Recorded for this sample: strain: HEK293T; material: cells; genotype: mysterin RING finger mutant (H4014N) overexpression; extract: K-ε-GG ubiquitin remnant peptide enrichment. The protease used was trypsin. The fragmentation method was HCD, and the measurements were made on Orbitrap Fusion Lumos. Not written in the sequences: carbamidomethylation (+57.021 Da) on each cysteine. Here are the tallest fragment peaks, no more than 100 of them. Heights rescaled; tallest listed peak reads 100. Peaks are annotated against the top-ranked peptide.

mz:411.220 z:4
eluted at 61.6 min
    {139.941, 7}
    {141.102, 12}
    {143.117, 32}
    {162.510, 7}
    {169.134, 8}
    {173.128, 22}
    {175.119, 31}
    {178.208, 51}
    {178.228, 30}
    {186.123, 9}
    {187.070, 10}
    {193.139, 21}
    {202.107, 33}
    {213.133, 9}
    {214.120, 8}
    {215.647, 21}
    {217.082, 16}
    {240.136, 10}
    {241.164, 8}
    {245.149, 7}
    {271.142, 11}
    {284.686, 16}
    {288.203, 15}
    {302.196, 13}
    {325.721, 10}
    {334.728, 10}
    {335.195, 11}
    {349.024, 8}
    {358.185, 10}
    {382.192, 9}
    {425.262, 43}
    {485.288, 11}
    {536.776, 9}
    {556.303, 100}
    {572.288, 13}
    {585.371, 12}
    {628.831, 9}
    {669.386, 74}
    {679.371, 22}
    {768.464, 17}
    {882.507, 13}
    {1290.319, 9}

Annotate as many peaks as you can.
175.119 [y1]; 288.203 [y2]; 425.262 [y3]; 213.133 [y3++]; 556.303 [y4]; 669.386 [y5]; 335.195 [y5++]; 768.464 [y6]; 882.507 [y7]; 173.128 [a2]; 186.123 [int(NV-CO)]; 187.070 [int(DA)]; 214.120 [int(NV)]; 382.192 [int(LMH)]

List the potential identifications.
VTK[+114.0429]MDANVLMHLR
Conf.: confident, 99%
Not ruled out: none

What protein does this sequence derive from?
tRNA (guanine(27)-N(2))-dimethyltransferase (TRMT1L, Q7Z2T5), residues 353 to 365.

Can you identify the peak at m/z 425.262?
m/z 425.262 is labelled y3, which refers to the last 3 residues (HLR), charge 1+.